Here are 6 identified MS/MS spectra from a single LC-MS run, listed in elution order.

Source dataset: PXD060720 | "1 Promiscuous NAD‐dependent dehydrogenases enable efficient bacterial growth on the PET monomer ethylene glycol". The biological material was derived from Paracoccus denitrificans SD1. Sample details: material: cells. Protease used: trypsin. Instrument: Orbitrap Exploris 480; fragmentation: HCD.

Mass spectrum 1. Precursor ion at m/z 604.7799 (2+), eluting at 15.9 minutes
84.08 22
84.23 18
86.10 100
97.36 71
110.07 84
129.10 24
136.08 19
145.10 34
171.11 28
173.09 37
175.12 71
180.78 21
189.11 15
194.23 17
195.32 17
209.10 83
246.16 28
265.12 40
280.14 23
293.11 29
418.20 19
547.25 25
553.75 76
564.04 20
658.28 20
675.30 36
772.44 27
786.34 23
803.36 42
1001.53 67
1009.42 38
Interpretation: EYLQQEQDR
Est. probability: 99%
Explained peaks:
mz,ion
175.12,y1
418.20,y3
547.25,y4
675.30,y5
803.36,y6
293.11,b2
658.28,y5-NH3
265.12,a2
86.10,L/I immonium
136.08,Y immonium

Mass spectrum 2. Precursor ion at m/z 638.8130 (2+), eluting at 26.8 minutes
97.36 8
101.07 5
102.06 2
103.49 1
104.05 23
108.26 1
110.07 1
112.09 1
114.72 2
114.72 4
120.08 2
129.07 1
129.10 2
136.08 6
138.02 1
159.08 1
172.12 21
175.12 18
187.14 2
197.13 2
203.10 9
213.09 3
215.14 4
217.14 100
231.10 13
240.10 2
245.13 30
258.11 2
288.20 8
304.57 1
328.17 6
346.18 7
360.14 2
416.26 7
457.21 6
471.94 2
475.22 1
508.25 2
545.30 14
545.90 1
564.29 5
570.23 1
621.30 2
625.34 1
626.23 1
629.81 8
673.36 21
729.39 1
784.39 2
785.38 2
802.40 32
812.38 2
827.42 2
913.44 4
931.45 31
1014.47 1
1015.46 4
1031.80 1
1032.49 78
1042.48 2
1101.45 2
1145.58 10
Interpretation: MLTEEQEQIR
Est. probability: 99%
Explained peaks:
mz,ion
175.12,y1
288.20,y2
416.26,y3
545.30,y4
673.36,y5
802.40,y6
931.45,y7
1032.49,y8
1145.58,y9
245.13,b2
346.18,b3
475.22,b4
784.39,y6-H2O
785.38,y6-NH3
913.44,y7-H2O
1015.46,y8-NH3
564.29,y9-H2O++
328.17,b3-H2O
457.21,b4-H2O
217.14,a2
629.81,p-H2O++
187.14,int. LT-CO
197.13,int. LT-H2O
203.10,int. TE-CO
213.09,int. TE-H2O
215.14,int. LT
231.10,int. TE
240.10,int. EQ-H2O
258.11,int. EQ
360.14,int. TEE
101.07,Q immonium
102.06,E immonium
104.05,M immonium
112.09,R-NH3 immonium

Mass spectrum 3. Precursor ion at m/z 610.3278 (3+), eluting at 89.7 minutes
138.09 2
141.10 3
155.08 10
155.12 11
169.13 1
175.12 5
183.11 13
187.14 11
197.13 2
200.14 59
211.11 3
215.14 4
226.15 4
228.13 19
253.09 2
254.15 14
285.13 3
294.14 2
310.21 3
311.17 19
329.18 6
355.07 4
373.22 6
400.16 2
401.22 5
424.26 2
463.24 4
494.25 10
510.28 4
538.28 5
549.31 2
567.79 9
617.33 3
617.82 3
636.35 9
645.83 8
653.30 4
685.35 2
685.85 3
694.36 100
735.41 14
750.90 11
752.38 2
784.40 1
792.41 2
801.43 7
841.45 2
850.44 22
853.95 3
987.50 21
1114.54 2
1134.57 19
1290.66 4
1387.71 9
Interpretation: NLTLPGVFHDVSFQVR
Est. probability: 99%
Explained peaks:
mz,ion
175.12,y1
549.31,y4
636.35,y5
735.41,y6
850.44,y7
987.50,y8
494.25,y8++
1134.57,y9
567.79,y9++
1290.66,y11
645.83,y11++
1387.71,y12
694.36,y12++
750.90,y13++
801.43,y14++
228.13,b2
329.18,b3
685.35,y12-H2O++
685.85,y12-NH3++
792.41,y14-H2O++
211.11,b2-NH3
311.17,b3-H2O
424.26,b4-H2O
200.14,a2
155.08,int. PG
187.14,int. LT-CO
197.13,int. LT-H2O
215.14,int. LT
253.09,int. HD
254.15,int. PGV
285.13,int. FH
400.16,int. FHD
401.22,int. PGVF
538.28,int. PGVFH
653.30,int. PGVFHD

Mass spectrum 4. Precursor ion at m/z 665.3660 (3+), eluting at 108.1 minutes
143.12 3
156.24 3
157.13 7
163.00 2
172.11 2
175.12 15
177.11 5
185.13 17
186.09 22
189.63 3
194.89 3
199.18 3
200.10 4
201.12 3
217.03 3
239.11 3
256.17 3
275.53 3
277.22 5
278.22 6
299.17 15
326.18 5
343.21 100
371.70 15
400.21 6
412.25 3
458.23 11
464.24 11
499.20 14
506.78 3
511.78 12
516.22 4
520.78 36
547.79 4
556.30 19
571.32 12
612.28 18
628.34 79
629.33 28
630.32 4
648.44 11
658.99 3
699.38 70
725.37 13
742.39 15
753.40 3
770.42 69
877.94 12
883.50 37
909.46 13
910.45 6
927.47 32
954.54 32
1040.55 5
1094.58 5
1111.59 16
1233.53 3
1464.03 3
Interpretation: QAMNALLGQLALAAGIDPAR
Est. probability: 99%
Explained peaks:
mz,ion
175.12,y1
343.21,y3
172.11,y3++
458.23,y4
571.32,y5
628.34,y6
699.38,y7
770.42,y8
883.50,y9
954.54,y10
200.10,b2
516.22,b5
742.39,b7
927.47,b9
1040.55,b10
1111.59,b11
326.18,y3-NH3
499.20,b5-NH3
612.28,b6-NH3
725.37,b7-NH3
909.46,b9-H2O
910.45,b9-NH3
157.13,int. AL-CO
185.13,int. AL
186.09,int. NA
256.17,int. ALA
299.17,int. NAL
412.25,int. NALL

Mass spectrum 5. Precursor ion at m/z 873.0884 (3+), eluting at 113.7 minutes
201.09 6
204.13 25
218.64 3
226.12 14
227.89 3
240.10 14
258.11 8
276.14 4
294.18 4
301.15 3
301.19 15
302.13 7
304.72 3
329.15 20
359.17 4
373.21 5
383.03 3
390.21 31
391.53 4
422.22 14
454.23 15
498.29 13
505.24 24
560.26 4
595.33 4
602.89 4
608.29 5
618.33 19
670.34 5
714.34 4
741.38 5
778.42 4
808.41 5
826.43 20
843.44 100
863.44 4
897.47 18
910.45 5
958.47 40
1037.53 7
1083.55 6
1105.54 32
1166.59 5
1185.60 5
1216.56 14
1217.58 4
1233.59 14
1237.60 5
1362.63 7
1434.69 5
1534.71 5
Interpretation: GVGDPSSLIAWTAEQFDPQLDWGK
Est. probability: 99%
Explained peaks:
mz,ion
204.13,y2
390.21,y3
505.24,y4
618.33,y5
843.44,y7
422.22,y7++
958.47,y8
1105.54,y9
1233.59,y10
1362.63,y11
1534.71,y13
329.15,b4
826.43,b9
897.47,b10
1083.55,b11
301.15,y5-NH3++
1216.56,y10-NH3
608.29,y10-H2O++
808.41,b9-H2O
1166.59,b12-H2O
1237.60,b13-H2O
201.09,int. AE
226.12,int. PQ
240.10,int. EQ-H2O
258.11,int. EQ
276.14,int. QF
302.13,int. TAE
359.17,int. AWT
454.23,int. DPQL
498.29,int. PSSLI

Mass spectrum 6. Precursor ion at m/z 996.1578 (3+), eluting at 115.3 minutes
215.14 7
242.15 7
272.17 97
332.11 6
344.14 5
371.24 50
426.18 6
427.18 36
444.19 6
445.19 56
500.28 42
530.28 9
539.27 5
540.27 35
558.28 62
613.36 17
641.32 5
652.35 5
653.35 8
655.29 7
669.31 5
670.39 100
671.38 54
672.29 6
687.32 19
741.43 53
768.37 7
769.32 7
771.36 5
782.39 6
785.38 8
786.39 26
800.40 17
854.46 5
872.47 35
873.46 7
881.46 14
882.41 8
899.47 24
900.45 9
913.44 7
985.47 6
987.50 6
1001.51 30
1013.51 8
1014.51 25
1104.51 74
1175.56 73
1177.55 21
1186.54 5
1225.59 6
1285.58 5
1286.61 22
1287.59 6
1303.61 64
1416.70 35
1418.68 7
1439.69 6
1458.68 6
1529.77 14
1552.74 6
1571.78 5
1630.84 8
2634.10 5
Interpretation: IDDTIIEVDPNMTLIQACEMAGIEVPR
Est. probability: 90%
Explained peaks:
mz,ion
272.17,y2
371.24,y3
500.28,y4
613.36,y5
670.39,y6
741.43,y7
872.47,y8
1001.51,y9
1104.51,y10
1175.56,y11
1303.61,y12
1416.70,y13
1529.77,y14
1630.84,y15
344.14,b3
445.19,b4
558.28,b5
800.40,b7
899.47,b8
1014.51,b9
1225.59,b11
854.46,y8-H2O
427.18,b4-H2O
540.27,b5-H2O
653.35,b6-H2O
782.39,b7-H2O
881.46,b8-H2O
1439.69,b13-H2O
1552.74,b14-H2O
530.28,a5
215.14,int. TI
242.15,int. IQ
332.11,int. DDT
444.19,int. PNMT